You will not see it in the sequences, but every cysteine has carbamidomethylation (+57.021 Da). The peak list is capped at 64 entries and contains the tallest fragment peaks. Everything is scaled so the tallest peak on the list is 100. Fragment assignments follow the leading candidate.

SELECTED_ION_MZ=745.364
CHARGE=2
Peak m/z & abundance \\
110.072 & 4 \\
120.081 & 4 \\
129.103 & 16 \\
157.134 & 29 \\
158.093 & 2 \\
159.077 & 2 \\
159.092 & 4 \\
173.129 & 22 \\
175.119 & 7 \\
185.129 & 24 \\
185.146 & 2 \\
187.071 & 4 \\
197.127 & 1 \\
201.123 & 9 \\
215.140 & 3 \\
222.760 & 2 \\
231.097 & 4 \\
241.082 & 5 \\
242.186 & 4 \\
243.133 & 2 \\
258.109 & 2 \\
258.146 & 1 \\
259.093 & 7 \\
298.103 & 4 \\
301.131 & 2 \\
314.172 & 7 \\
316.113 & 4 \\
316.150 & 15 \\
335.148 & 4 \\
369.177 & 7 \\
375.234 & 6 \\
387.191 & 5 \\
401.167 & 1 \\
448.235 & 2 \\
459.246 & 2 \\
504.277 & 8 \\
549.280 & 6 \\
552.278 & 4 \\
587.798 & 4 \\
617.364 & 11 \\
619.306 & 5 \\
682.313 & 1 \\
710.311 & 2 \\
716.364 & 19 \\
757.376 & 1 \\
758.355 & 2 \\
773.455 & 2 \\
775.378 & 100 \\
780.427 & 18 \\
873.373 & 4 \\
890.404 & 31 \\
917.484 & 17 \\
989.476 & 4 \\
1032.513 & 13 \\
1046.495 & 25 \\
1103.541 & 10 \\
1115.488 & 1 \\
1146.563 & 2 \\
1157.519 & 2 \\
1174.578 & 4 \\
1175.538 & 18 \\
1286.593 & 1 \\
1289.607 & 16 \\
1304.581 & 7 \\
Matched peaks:
173.13 → a2
780.43 → y6
917.48 → y7
1289.61 → y11
316.15 → b3
1032.51 → y8
617.36 → y5
1103.54 → y9
201.12 → b2
504.28 → y4
369.18 → b4-H2O
175.12 → y1
375.23 → y3
387.19 → b4
873.37 → b8
552.28 → y9++
587.80 → y10++
1174.58 → y10
110.07 → imm. H
710.31 → b7
459.25 → y7++
158.09 → y1-NH3
258.11 → DAA internal
682.31 → a7
1115.49 → b10
Sequences that fit:
1. SLDAADHYIELSR (0.99)
PTMs: none; Formula: C64H100N18O23; Bond coverage: 10 of 12; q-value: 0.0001

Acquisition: The sample was sourced from Verticillium dahliae JR2. Experimental condition: strain: JR2; material: mycelium; medium: potato dextrose medium; time: 72 h growth; extract: GFP-Trap affinity pull-down. Enzyme: trypsin. Instrument used: Q Exactive HF. The peak lists were processed by MaxQuant, which moves fragments of known charge to their 1+ m/z.